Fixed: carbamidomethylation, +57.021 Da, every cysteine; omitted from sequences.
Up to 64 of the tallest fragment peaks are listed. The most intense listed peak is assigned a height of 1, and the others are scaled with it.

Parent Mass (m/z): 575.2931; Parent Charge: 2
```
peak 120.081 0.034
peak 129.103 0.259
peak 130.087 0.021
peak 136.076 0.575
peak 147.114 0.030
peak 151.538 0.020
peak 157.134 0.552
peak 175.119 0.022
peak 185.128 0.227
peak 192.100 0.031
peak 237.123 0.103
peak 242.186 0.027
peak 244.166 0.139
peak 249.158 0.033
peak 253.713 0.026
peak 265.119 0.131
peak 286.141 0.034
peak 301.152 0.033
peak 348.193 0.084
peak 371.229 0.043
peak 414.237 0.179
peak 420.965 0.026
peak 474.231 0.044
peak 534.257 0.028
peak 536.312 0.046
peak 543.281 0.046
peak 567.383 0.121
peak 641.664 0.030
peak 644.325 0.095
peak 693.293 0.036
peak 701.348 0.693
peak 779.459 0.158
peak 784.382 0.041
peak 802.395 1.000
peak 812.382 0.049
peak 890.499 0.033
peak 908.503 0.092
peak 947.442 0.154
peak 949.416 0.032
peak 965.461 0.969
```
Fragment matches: y1 +K (147.114), y3 +N(-nh3)G (301.152), y4 +L (414.237), y5 +E (543.281), y6 +T (644.325), y7 +G (701.348), y8 +T (802.395), y9 +Y (965.461), b2 +AL (185.128), b3 +Y (348.193), y1-H2O (129.103), y1-NH3 (130.087), y8-H2O (784.382), y9-H2O (947.442), y9-H2O++ (474.231), a2 (157.134), int. YT-CO (237.123), int. YT (265.119), Imm-Y (136.076)
Interpretation: ALYTGTELN(-nh3)GK - medium

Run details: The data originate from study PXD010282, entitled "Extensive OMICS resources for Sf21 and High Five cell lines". Organisms in this study: Spodoptera frugiperda and Trichoplusia ni. Conditions of this sample: strain: High Five; material: cells; extract: tryptic peptides, high pH reversed-phase prefractionated; method: MaxQuant Andromeda peak list, HCD FTMS. Proteolysis was carried out with trypsin. Note that fragments of known charge are reported as if singly charged.